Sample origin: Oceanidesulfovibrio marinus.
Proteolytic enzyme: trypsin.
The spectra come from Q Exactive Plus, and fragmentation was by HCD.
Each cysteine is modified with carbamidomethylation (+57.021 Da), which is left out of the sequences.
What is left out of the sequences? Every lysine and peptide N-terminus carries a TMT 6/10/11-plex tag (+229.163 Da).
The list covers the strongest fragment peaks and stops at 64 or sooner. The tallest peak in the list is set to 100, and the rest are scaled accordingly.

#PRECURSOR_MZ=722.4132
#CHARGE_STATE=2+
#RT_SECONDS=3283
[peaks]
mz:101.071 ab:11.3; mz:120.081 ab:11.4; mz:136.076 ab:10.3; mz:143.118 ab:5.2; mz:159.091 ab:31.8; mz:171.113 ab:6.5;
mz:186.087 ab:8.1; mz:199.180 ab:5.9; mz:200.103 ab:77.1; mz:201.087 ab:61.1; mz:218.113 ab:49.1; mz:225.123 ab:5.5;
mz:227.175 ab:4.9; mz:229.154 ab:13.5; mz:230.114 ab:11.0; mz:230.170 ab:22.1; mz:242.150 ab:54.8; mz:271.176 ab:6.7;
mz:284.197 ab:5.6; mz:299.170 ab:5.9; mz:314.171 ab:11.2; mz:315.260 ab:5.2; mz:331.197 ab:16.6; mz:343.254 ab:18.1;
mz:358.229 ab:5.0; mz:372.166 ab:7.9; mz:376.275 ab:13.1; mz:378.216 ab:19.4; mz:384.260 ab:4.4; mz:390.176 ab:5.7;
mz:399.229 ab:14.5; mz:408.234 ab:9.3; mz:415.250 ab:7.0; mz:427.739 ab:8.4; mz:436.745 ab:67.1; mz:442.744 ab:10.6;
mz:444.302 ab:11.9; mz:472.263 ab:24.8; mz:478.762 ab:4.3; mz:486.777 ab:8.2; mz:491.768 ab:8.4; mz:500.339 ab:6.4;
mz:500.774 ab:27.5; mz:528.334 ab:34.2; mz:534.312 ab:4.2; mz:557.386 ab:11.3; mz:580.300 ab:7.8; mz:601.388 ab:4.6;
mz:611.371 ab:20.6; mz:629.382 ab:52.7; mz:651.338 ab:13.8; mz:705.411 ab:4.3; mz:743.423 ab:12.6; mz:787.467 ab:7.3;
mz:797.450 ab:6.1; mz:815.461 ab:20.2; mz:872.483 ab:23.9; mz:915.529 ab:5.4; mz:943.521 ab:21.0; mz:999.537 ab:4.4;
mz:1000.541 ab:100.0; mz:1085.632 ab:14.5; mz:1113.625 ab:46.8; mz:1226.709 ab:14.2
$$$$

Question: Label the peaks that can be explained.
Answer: 218.113 -> y2 | 331.197 -> y3 | 358.229 -> b2 | 415.250 -> b3 | 528.334 -> b4 | 629.382 -> b5 | 815.461 -> b6 | 872.483 -> b7 | 943.521 -> b8 | 1000.541 -> b9 | 1113.625 -> b10 | 1226.709 -> b11 | 200.103 -> y2-H2O | 201.087 -> y2-NH3 | 314.171 -> y3-NH3 | 611.371 -> b5-H2O | 797.450 -> b6-H2O | 500.339 -> a4 | 601.388 -> a5 | 787.467 -> a6 | 915.529 -> a8 | 1085.632 -> a10 | 143.118 -> internal GL-CO | 171.113 -> internal GL | 186.087 -> internal GAG | 199.180 -> internal LL-CO | 227.175 -> internal LL | 242.150 -> internal LQ | 284.197 -> internal GLL | 299.170 -> internal GAGL | 372.166 -> internal WGAG | 101.071 -> imm Q | 159.091 -> imm W | 230.170 -> cleaved tag

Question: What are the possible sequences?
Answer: GAGLTWGAGLLQA (confidence 0.99)

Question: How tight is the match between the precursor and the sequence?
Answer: The mass error is +2.3 ppm, as the calculated m/z is 722.4115.

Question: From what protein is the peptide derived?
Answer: Beta-ketoacyl-[acyl-carrier-protein] synthase III (fabH, A0ABX6NDF6), residues 320 to 332.